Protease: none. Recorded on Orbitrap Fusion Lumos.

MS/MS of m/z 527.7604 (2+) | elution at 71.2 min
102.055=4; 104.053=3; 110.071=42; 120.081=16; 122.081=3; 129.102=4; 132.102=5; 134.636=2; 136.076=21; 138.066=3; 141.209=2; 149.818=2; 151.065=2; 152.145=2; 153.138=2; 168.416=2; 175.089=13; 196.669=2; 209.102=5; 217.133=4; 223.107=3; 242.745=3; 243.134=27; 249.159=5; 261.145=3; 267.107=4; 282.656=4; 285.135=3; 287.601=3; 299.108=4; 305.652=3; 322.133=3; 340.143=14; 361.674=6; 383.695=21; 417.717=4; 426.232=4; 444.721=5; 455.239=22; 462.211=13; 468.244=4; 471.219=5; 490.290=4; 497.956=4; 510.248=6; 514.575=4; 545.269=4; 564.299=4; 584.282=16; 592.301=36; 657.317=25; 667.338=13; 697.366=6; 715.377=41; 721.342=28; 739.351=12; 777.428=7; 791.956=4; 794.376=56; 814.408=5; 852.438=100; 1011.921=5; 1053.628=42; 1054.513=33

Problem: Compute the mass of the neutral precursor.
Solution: The neutral mass is 1053.506 Da, from (m/z − 1.00728) × 2.

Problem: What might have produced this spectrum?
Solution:
1. MAHGLFHEL, firm, 99%

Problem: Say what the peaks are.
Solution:
mz,ion
852.438,y(7)
794.376,b(7)
110.071,H immonium
715.377,y(6)
1054.513,prec
243.134,y(2)-H2O
657.317,b(6)
455.239,internal-HGLF
120.081,F immonium
340.143,b(3)
462.211,b(8)^2
175.089,a(2)
697.366,y(6)-H2O
510.248,b(5)
132.102,y(1)
209.102,internal-AH
417.717,y(7)-H2O^2
267.107,internal-HE
545.269,y(4)
102.055,E immonium
322.133,b(3)-H2O
285.135,internal-FH
261.145,y(2)
104.053,M immonium

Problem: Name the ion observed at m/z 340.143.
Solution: The annotation at m/z 340.143 is b(3), which stands for the first 3 residues (MAH), charge 1+.